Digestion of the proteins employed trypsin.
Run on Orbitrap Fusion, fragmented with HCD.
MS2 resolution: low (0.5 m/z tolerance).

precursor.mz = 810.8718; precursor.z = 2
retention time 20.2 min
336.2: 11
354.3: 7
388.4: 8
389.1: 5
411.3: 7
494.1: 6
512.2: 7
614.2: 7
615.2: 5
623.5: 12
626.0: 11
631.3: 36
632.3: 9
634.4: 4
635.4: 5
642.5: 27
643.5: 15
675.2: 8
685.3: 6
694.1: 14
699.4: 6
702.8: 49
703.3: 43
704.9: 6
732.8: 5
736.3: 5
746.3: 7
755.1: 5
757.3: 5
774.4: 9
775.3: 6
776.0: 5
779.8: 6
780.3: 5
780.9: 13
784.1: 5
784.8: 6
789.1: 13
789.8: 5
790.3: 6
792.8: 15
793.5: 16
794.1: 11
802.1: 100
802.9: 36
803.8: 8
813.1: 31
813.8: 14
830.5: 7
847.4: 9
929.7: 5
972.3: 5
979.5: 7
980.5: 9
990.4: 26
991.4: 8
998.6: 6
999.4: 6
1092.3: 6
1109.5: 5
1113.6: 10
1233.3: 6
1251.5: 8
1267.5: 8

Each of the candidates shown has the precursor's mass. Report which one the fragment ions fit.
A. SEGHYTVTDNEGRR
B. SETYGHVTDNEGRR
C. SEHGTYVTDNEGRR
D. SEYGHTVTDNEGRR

C fits best. Counting the matched b and y ions gives 10 for A, 9 for B, 15 for C and 9 for D.

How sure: confident, 99%
Assignments: 336.2: b3-H2O; 354.3: b3; 388.4: y3; 411.3: b4; 494.1: b5-H2O; 512.2: b5; 614.2: y5-NH3; 631.3: y5; 632.3: y5 isotope; 634.4: y11++; 675.2: b6; 702.8: y12++; 746.3: y6; 774.4: b7; 802.1: prec-H2O++; 830.5: y7-NH3; 847.4: y7; 972.3: b9-H2O; 990.4: b9; 991.4: b9 isotope; 1109.5: y9; 1233.3: b11; 1267.5: y11